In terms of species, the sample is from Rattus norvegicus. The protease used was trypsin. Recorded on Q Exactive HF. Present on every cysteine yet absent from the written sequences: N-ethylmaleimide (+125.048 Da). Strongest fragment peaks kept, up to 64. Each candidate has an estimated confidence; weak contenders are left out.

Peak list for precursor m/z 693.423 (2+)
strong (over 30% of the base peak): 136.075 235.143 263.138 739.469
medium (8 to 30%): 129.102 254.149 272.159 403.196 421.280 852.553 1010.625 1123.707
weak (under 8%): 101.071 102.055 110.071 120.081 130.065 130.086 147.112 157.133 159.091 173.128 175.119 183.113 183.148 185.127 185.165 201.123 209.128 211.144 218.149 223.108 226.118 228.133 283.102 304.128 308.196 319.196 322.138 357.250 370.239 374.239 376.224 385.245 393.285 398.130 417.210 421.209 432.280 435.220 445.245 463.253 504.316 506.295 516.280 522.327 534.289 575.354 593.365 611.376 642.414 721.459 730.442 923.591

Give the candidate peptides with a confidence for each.
YVISAIPPILTAK, probability 99%

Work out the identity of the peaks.
mz,ion
147.11,y1
218.15,y2
319.20,y3
432.28,y4
642.41,y6
739.47,y7
370.24,y7++
852.55,y8
923.59,y9
1010.63,y10
1123.71,y11
263.14,b2
376.22,b3
463.25,b4
534.29,b5
129.10,y1-H2O
130.09,y1-NH3
201.12,y2-NH3
721.46,y7-H2O
445.25,b4-H2O
516.28,b5-H2O
235.14,a2
506.30,a5
157.13,internal-AI-CO
183.15,internal-IP-CO
185.13,internal-AI
211.14,internal-IP
254.15,internal-ISA-H2O
272.16,internal-ISA
308.20,internal-IPP
385.25,internal-ISAI
421.28,internal-IPPI
522.33,internal-PPILT
593.37,internal-PPILTA
136.08,imm(Y)